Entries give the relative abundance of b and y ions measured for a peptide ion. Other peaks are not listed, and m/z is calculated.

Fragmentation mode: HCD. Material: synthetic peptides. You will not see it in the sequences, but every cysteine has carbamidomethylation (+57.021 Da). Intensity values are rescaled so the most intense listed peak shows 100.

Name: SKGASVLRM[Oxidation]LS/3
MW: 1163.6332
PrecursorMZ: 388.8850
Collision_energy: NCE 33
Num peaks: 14
106.0499 100 y1+
216.1343 42 b2+
219.1339 5 y2+
273.1557 6 b3+
344.1928 16 b4+
400.2429 41 b8++
431.2249 53 b5+
473.7606 16 b9++
522.2704 43 y4+
530.2933 25 b6+
530.3026 25 b10++
635.3545 50 y5+
734.4229 3 y6+
799.4785 3 b8+

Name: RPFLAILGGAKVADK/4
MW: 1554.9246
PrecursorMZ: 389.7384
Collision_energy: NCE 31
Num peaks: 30
127.5842 1 b2++
147.1128 18 y1+
216.6263 1 y4++
254.1611 33 b2+
257.6605 1 b4++
262.1397 8 y2+
280.6738 2 y5++
286.8396 1 y9+++
293.1790 4 b5++
316.1923 3 y6++
324.5343 1 y10+++
333.1768 10 y3+
344.7030 14 y7++
349.7210 1 b6++
373.2138 73 y8++
401.2296 100 b3+
406.2631 1 b7++
429.7558 75 y9++
432.2453 17 y4+
514.3137 48 b4+
521.8164 9 y11++
560.3402 7 y5+
578.3585 1 y12++
585.3508 58 b5+
631.3774 5 y6+
688.3988 9 y7+
698.4348 15 b6+
745.4203 48 y8+
858.5043 18 y9+
971.5884 1 y10+

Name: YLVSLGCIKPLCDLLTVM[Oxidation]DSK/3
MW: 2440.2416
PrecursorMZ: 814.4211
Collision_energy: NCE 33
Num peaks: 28
147.1128 4 y1+
234.1448 21 y2+
277.1547 100 b2+
349.1718 9 y3+
376.2231 11 b3+
463.2551 7 b4+
496.2072 17 y4+
576.3392 2 b5+
595.2756 10 y5+
696.3232 23 y6+
704.3466 5 y12++
768.3940 10 y13++
793.3913 1 b7+
809.4073 12 y7+
904.9514 4 y15++
906.4753 1 b8+
922.4914 6 y8+
933.4621 22 y16++
973.5281 2 b17++
990.0042 8 y17++
1033.5201 25 y18++
1037.5183 5 y9+
1083.0543 18 y19++
1197.5490 3 y10+
1310.6331 2 y11+
1407.6858 29 y12+
1535.7808 3 y13+
1648.8649 1 y14+

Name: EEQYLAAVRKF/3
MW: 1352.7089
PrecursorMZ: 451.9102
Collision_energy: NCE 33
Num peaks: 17
166.0863 9 y1+
259.0925 4 b2+
275.1790 3 y4++
294.1812 4 y2+
310.6976 15 y5++
346.2161 41 y6++
387.1510 6 b3+
402.7581 24 y7++
450.2823 14 y3+
484.2898 10 y8++
548.3191 2 y9++
549.3508 32 y4+
550.2144 2 b4+
620.3879 68 y5+
691.4250 100 y6+
804.5090 27 y7+
967.5724 4 y8+

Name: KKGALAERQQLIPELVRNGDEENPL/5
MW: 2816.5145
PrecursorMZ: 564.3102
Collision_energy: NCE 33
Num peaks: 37
129.1022 18 b2++
132.1019 4 y1+
229.1547 100 y2+
249.6736 1 b5++
257.1972 5 b2+
285.1921 1 b6++
314.2187 1 b3+
328.1979 2 b9+++
343.1976 3 y3+
349.7134 1 b7++
370.8841 18 b10+++
385.2558 1 b4+
408.5788 4 b11+++
427.7640 1 b8++
446.2735 1 b12+++
491.7932 7 b9++
498.3398 2 b5+
555.8226 82 b10++
569.3770 1 b6+
612.3646 91 b11++
644.3898 1 b17+++
668.9066 32 b12++
682.4041 1 b18+++
698.4196 1 b7+
701.4113 1 b19+++
717.4330 1 b13++
739.7536 5 b20+++
741.3652 3 y13++
781.9543 3 b14++
782.7678 11 b21+++
825.7820 12 b22+++
838.4963 1 b15++
854.4488 1 y23+++
854.4492 1 y15++
982.5078 1 y17++
1043.4752 1 y9+
1223.7219 1 b11+

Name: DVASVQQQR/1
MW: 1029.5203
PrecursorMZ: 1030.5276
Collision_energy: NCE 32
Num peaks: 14
175.1190 31 y1+
215.1026 6 b2+
303.1775 6 y2+
373.1718 10 b4+
431.2361 5 y3+
472.2402 6 b5+
559.2947 8 y4+
600.2988 5 b6+
658.3631 3 y5+
728.3574 10 b7+
745.3951 6 y6+
816.4323 6 y7+
856.4159 3 b8+
915.5007 100 y8+

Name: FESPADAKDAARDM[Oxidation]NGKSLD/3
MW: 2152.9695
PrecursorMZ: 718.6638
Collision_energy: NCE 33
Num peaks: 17
134.0448 6 y1+
247.1288 10 y2+
277.1183 100 b2+
364.1503 21 b3+
519.2773 5 y5+
597.2826 8 y11++
633.3203 4 y6+
654.7961 9 y12++
718.8436 56 y13++
754.3621 24 y14++
811.8755 19 y15++
847.3941 23 y16++
895.9205 41 y17++
939.4365 32 y18++
1003.9578 7 y19++
1193.5579 6 y11+
1308.5848 7 y12+

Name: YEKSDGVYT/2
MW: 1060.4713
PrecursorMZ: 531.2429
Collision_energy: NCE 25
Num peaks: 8
120.0655 65 y1+
283.1288 56 y2+
508.2402 2 b4+
623.2672 6 b5+
680.2886 5 b6+
769.3727 2 y7+
779.3570 100 b7+
942.4203 57 b8+

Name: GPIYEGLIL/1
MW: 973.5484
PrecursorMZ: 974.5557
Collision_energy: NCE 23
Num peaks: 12
155.0815 1 b2+
245.1860 1 y2+
268.1656 3 b3+
415.2915 1 y4+
431.2289 4 b4+
544.3341 6 y5+
560.2715 18 b5+
617.2930 10 b6+
707.3974 10 y6+
730.3770 74 b7+
843.4611 100 b8+
917.5342 1 y8+

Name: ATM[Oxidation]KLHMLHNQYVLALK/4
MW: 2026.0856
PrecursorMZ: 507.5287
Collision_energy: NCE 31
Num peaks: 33
147.1128 90 y1+
173.0921 32 b2+
222.6627 2 y4++
260.1969 52 y2+
331.2340 50 y3+
349.6863 3 b6++
353.7285 4 y6++
398.5355 17 b10+++
415.2066 3 b7++
441.2216 42 b11+++
444.3181 100 y4+
495.5761 22 b12+++
527.2974 5 y13+++
540.2781 20 b9++
543.3087 21 y9++
543.3865 74 y5+
569.9957 12 y14+++
597.2996 33 b10++
599.8508 4 y10++
619.0076 42 y15+++
652.6901 52 y16+++
661.3288 53 b11++
665.3710 20 y11++
698.3654 5 b6+
706.4498 69 y6+
733.9005 23 y12++
742.8605 35 b12++
790.4425 14 y13++
792.3947 40 b13++
834.5084 15 y7+
848.9367 21 b14++
854.4900 13 y14++
948.5513 12 y8+